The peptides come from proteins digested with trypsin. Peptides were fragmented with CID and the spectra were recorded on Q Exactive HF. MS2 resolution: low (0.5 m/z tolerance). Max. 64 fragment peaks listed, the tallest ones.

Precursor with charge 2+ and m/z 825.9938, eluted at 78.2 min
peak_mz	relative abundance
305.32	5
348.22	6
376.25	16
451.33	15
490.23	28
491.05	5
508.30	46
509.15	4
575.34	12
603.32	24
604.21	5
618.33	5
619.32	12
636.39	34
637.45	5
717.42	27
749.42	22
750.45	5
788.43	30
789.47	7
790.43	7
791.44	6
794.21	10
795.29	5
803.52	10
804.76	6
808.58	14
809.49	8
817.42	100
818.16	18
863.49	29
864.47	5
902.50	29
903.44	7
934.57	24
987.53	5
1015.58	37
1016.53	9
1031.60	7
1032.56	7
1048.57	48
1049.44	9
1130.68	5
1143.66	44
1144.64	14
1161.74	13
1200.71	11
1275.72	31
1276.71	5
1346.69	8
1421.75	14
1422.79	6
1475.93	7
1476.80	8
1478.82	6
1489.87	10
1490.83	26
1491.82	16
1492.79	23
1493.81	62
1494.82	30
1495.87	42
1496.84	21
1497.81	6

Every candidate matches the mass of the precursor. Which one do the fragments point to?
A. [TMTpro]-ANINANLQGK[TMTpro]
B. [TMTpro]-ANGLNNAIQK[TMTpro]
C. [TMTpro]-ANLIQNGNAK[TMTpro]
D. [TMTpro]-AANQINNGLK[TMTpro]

Selected: A, [TMTpro]-ANINANLQGK[TMTpro]. In terms of matched b and y ions, the counts are 18 for A, 6 for B, 10 for C and 5 for D.

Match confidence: almost certain
Ion assignments: 451.33 is y1, 508.30 is y2, 636.39 is y3, 749.42 is y4, 863.49 is y5, 934.57 is y6, 1048.57 is y7, 1161.74 is y8, 1275.72 is y9, 376.25 is b1, 490.23 is b2, 603.32 is b3, 717.42 is b4, 788.43 is b5, 902.50 is b6, 1015.58 is b7, 1143.66 is b8, 1200.71 is b9, 618.33 is y3-H2O, 619.32 is y3-NH3, 1031.60 is y7-NH3, 348.22 is a1, 575.34 is a3, 987.53 is a7, 817.42 is prec-H2O++, 491.05 is b2 isotope, 509.15 is y2 isotope, 604.21 is b3 isotope, 637.45 is y3 isotope, 750.45 is y4 isotope, 789.47 is b5 isotope, 864.47 is y5 isotope, 903.44 is b6 isotope, 1016.53 is b7 isotope, 1049.44 is y7 isotope, 1276.71 is y9 isotope